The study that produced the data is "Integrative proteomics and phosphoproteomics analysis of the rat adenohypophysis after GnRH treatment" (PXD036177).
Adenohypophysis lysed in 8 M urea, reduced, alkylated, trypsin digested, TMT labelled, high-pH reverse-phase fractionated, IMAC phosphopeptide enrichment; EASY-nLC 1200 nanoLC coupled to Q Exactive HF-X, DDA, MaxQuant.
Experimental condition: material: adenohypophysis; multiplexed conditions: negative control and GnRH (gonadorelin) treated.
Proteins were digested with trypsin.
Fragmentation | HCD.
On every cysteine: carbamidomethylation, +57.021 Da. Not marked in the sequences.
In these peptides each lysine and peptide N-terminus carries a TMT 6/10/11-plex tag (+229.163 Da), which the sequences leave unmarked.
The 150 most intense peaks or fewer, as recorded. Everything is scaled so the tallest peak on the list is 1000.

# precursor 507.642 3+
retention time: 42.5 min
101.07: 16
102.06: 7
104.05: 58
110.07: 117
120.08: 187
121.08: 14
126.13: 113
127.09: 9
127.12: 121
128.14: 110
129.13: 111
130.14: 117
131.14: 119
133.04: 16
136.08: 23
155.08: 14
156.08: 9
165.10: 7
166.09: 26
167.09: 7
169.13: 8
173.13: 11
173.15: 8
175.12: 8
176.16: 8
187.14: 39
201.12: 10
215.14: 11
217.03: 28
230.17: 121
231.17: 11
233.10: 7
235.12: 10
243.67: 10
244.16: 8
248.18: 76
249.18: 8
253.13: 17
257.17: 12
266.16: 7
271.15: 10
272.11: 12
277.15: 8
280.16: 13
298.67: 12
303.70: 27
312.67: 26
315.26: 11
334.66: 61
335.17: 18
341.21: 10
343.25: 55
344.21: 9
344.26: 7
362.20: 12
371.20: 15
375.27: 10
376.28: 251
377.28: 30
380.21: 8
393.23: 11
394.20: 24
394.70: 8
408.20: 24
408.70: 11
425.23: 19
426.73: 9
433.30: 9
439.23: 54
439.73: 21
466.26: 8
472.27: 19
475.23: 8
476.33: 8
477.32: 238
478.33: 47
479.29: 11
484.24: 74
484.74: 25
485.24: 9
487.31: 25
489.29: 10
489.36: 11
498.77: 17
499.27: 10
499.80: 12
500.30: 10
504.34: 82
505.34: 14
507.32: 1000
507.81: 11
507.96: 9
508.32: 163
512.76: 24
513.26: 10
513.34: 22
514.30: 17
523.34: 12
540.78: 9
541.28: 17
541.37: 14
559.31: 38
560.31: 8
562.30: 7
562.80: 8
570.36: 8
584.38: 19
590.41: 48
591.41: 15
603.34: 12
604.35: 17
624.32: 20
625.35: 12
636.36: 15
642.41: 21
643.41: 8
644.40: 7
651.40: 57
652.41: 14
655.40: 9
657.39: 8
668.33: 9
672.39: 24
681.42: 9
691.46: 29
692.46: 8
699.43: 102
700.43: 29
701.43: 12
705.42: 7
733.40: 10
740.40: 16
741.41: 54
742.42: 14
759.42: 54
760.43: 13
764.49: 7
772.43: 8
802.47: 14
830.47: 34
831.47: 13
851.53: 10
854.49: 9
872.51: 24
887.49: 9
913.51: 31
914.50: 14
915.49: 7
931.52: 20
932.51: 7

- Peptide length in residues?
  Residues: 10.

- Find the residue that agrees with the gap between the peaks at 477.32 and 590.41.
  The observed gap, 113.09, agrees with the residue mass of leucine or isoleucine (L/I), 113.08.

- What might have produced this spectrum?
  LPTTGMTITK
Match confidence: 99%

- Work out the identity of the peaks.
  - 104.05: immonium M
- 126.13: tag reporter
- 127.12: tag reporter
- 128.14: tag reporter
- 129.13: tag reporter
- 130.14: tag reporter
- 131.14: tag reporter
- 230.17: intact tag
- 231.17: intact tag isotope
- 315.26: a1
- 343.25: b1
- 344.26: b1 isotope
- 376.28: y1
- 377.28: y1 isotope
- 477.32: y2
- 478.33: y2 isotope
- 523.34: b3-H2O
- 590.41: y3
- 591.41: y3 isotope
- 642.41: b4
- 681.42: b5-H2O
- 691.46: y4
- 692.46: y4 isotope
- 699.43: b5
- 700.43: b5 isotope
- 701.43: b5 2nd isotope
- 802.47: a6
- 830.47: b6
- 831.47: b6 isotope
- 913.51: b7-H2O
- 931.52: b7

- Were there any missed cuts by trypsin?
  No, none.

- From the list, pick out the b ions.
  b1, b4, b5, b6 and b7.